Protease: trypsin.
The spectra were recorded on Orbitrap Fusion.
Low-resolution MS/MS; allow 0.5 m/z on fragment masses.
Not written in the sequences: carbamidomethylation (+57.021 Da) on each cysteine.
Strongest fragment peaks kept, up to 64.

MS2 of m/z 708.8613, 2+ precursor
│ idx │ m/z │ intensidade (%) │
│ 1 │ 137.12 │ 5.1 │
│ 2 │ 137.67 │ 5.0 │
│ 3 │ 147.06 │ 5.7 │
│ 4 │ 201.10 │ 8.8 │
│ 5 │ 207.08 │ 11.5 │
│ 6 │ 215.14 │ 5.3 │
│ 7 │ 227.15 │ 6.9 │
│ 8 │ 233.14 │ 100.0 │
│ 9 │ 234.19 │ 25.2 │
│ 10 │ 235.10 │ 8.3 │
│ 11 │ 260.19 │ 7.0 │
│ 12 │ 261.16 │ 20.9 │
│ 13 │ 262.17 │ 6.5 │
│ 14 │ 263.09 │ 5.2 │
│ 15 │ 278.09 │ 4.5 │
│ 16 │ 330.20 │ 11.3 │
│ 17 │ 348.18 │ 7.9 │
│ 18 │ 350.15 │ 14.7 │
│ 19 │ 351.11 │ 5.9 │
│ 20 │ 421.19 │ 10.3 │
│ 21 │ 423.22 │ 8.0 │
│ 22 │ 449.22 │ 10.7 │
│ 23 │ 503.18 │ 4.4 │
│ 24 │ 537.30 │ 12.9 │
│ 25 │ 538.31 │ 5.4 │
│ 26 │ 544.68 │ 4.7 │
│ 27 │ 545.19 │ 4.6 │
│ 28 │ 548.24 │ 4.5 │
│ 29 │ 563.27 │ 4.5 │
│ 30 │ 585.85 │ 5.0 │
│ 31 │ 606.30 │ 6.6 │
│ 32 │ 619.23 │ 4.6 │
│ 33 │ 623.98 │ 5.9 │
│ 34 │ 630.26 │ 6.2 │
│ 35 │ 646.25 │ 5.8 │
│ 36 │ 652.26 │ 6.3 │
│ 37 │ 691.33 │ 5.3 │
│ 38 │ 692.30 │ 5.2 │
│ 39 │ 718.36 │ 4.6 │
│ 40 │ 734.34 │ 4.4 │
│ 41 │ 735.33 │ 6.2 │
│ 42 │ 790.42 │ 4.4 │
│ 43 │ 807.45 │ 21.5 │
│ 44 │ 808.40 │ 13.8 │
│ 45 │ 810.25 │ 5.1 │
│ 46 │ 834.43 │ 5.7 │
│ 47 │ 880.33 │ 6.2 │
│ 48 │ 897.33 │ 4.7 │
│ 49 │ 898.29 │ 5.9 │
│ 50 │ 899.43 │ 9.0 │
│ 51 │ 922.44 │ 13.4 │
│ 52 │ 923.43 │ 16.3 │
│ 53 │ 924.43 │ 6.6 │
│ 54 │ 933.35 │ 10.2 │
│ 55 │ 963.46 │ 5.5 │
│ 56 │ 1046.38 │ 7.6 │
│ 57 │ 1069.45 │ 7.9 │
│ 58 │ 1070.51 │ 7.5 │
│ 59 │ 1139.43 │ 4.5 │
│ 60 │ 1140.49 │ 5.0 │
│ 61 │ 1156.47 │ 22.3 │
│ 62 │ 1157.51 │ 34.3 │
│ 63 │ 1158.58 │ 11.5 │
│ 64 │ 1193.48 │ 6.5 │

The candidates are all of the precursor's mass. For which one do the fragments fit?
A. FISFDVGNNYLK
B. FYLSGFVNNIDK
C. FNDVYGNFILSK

Candidate A, FISFDVGNNYLK.

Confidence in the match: 0.99
Ion assignments: y1 (147.06); a2 (233.14); y2 (260.19); b2 (261.16); b3-H2O (330.20); b3 (348.18); y3 (423.22); y4 (537.30); y4 iso1 (538.31); y7-NH3 (790.42); y7 (807.45); y7 iso1 (808.40); b8 (880.33); y8 (922.44); y9 (1069.45); b10-NH3 (1140.49); y10 (1156.47); b10 (1157.51); b10 iso1 (1158.58)